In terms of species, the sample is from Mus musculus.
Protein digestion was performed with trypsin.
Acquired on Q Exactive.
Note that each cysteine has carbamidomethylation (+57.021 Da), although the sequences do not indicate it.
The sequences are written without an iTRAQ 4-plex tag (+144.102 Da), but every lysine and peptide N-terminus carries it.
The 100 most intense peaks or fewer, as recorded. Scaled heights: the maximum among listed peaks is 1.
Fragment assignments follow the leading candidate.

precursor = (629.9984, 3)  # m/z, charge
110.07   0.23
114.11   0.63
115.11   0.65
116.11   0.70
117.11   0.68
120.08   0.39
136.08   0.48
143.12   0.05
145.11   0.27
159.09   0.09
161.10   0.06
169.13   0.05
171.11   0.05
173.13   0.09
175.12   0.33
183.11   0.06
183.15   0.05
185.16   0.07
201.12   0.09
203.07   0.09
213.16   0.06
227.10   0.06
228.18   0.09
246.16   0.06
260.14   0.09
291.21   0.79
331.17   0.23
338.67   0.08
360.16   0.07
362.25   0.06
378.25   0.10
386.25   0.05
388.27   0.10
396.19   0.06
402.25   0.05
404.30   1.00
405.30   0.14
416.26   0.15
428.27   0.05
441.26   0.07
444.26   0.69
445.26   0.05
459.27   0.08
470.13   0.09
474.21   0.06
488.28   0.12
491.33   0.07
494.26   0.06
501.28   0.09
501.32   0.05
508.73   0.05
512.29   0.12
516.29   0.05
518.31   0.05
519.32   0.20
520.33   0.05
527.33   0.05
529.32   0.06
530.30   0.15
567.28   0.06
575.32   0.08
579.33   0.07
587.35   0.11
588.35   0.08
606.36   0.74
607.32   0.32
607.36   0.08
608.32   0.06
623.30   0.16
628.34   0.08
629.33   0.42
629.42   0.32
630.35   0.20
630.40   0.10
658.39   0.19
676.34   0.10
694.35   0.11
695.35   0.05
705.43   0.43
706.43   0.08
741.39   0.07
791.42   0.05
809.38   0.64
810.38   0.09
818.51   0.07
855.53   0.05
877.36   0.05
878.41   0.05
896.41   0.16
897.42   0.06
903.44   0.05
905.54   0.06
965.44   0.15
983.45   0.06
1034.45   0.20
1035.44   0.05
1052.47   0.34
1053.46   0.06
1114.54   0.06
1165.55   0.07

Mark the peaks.
y1 291.21; y2 404.30; y3 519.32; y4 606.36; y5 705.43; y6 818.51; y7 905.54; b1 260.14; b2 331.17; b3 444.26; b4 607.32; b5 694.35; b6 809.38; b7 896.41; b8 983.45; y3-18 501.32; y4-18 588.35; y8-17^2 488.28; b5-18 676.34; b7-18 878.41; b8-18 965.44; b9-18 1052.47; b10-18 1165.55; a3 416.26; a4 579.33; int SL-28 173.13; int SL-18 183.11; int LV-28 185.16; int SL 201.12; int SD 203.07; int LV 213.16; imm. Y 136.08; intact tag 145.11; tag reporter 114.11; tag reporter 115.11; tag reporter 116.11; tag reporter 117.11; y2 M+1 405.30; b3 M+1 445.26; y3 M+1 520.33; y4 M+1 607.36; b4 M+1 608.32; b5 M+1 695.35; y5 M+1 706.43; b6 M+1 810.38; b7 M+1 897.42; b9-18 M+1 1053.46

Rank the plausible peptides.
1. DAIYSDSSSLVSDLK, 99%